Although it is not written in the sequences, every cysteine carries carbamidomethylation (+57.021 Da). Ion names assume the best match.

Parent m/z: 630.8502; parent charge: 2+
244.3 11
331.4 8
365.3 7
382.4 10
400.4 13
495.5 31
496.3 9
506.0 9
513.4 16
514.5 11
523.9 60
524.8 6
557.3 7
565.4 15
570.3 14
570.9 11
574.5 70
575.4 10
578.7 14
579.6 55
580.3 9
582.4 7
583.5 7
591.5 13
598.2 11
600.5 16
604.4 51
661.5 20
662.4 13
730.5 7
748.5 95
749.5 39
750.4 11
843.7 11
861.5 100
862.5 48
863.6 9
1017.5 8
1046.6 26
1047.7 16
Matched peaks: y2 or a3 = 244.3; y3 = 331.4; b4-H2O = 382.4; b4 = 400.4; b5-H2O or y9 2+ = 495.5; b5 = 513.4; y10 2+ = 523.9; y11-H2O 2+ = 565.4; y11 2+ = 574.5; b6-H2O = 582.4; b6-NH3 = 583.5; b6 = 600.5; y5 = 604.4; y6 = 661.5; y7-H2O = 730.5; y7 = 748.5; y7 isotope = 749.5; b8 = 843.7; y8 = 861.5; y8 isotope = 862.5; b10 = 1017.5; y10 = 1046.6; y10 isotope = 1047.7
Rank 1: LTGKLSGWSSPK [99%]
Modified residues: none | Elemental formula: C57H93N15O17 | Mass error: -1.2 ppm | Intensity explained: 76% | Species: Gallus gallus | Neutral mass: 1259.686 Da | Order not shown by the fragments: G3-K4, P11-K12

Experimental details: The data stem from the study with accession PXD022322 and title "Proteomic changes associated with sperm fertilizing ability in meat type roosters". The sample originates from Gallus gallus. Recorded for this sample: material: spermatozoa. Proteins were digested with trypsin. Which instrument? LTQ Orbitrap Velos. Fragments were measured at unit resolution, so match them within 0.5 m/z.